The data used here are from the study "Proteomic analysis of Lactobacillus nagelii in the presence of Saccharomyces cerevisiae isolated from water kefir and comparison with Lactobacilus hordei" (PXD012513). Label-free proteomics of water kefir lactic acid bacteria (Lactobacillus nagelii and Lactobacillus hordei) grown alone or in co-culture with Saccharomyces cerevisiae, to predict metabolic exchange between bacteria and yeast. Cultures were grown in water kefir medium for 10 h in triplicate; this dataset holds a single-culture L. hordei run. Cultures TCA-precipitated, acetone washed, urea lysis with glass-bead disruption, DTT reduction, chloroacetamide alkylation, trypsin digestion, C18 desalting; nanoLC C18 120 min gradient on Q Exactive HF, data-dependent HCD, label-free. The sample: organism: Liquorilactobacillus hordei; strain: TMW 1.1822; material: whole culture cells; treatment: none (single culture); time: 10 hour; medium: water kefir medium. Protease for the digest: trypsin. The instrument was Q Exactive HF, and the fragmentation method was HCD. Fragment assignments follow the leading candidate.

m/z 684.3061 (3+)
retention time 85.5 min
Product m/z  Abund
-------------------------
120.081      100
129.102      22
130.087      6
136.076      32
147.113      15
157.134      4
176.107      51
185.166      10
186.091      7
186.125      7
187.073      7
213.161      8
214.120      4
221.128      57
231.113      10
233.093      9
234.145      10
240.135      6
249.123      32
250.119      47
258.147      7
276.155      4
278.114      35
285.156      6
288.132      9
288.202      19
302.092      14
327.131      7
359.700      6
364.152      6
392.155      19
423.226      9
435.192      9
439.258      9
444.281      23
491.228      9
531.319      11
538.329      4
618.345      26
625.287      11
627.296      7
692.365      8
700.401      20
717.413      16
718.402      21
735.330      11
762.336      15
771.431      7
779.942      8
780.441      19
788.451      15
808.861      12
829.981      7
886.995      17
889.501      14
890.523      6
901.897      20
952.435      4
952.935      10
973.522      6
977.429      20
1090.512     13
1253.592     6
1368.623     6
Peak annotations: 147.113 = y1; 276.155 = y2; 423.226 = y3; 625.287 = y5; 762.336 = y6; 977.429 = y8; 1090.512 = y9; 1253.592 = y10; 627.296 = y10++; 1368.623 = y11; 735.330 = y12++; 808.861 = y13++; 901.897 = y15++; 952.435 = y16++; 249.123 = b2; 435.192 = b4; 129.102 = y1-H2O; 130.087 = y1-NH3; 258.147 = y2-H2O; 231.113 = b2-H2O; 288.132 = b3-H2O; 221.128 = a2; 187.073 = GE internal; 364.152 = FTD internal; 120.081 = imm F; 136.076 = imm Y
Call: FTGEFTDYLSQHSDFEK [very strong]
Elemental formula: C93H127N21O32
Calculated mass: 2049.8956 Da
Cleavages seen: 13 of 16
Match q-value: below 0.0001
From protein: ABC transporter ATP-binding protein (BSQ49_06340, A0A3Q8CXK8)
Protein positions: 520-536
Precursor neutral mass: 2049.896 Da
Order taken from the database: G3-E4, S10-Q11, S13-D14